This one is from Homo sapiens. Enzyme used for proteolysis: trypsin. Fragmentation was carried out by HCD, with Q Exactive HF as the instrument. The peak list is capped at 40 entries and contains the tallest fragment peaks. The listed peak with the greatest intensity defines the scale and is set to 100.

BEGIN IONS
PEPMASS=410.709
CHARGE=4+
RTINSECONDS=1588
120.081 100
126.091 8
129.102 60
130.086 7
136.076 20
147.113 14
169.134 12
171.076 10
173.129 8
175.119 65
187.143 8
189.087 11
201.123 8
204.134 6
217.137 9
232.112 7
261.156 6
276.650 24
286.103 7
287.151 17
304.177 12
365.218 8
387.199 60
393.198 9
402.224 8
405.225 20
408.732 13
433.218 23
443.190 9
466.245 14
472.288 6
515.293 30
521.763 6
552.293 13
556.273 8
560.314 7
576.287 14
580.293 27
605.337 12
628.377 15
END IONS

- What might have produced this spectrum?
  {"FREFEDSTLKPN[Deamidated]R": 0.98}

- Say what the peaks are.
  175.12 -> y1 +R | 387.20 -> y3 +PN[Deamidated] | 515.29 -> y4 +K | 628.38 -> y5 +L | 365.22 -> y6++ +T | 408.73 -> y7++ +S | 466.25 -> y8++ +D | 304.18 -> b2 +FR | 433.22 -> b3 +E | 580.29 -> b4 +F | 521.76 -> y9-H2O++ | 287.15 -> b2-NH3 | 405.23 -> a3 | 552.29 -> a4 | 171.08 -> internal ST-H2O | 189.09 -> internal ST | 120.08 -> imm(F)

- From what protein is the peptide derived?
  Versican core protein (VCAN, P13611), residues 2524 to 2536.

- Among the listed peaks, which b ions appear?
  b2, b3 and b4.

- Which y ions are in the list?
  y1, y3, y4, y5, y6, y7 and y8.